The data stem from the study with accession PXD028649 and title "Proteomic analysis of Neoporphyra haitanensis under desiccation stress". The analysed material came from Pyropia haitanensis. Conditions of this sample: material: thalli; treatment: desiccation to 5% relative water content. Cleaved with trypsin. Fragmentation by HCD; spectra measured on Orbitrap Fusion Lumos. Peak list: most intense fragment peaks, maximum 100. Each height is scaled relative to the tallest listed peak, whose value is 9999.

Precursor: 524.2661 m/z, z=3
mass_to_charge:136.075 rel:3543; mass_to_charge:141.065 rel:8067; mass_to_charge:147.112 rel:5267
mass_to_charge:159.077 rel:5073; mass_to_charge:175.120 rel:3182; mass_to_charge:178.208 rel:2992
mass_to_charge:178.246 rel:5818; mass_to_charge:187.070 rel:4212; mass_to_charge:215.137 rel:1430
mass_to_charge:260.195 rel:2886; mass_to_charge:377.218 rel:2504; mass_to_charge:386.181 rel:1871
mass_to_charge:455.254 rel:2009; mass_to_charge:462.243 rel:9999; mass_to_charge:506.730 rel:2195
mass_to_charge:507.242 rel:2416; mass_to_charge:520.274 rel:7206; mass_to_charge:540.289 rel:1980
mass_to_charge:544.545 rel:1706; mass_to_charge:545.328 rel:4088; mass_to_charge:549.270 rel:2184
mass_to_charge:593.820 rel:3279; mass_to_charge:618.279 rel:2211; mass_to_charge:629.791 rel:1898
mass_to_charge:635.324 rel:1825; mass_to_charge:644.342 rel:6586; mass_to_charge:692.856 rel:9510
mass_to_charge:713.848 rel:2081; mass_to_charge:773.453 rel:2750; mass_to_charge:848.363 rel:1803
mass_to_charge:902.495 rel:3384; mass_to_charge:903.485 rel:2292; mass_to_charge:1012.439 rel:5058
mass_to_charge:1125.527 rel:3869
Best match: ADPTFHEEVN(deam)GLLK (95%)
Molecular formula: C70H107N17O24
Theoretical neutral mass: 1569.7675 Da
Intensity explained: 53%
Observed mass: 1569.776 Da
Order not shown by the fragments: A1-D2, E8-V9, N10-L12
Identified fragments: 147.112 is y1 | 260.195 is y2 | 545.328 is y5 | 773.453 is y7 | 902.495 is y8 | 520.274 is y9 2+ | 593.820 is y10 2+ | 644.342 is y11 2+ | 692.856 is y12 2+ | 462.243 is y12 3+ | 187.070 is b2 | 635.324 is y11-H2O 2+ | 159.077 is a2 | 386.181 is int. TFH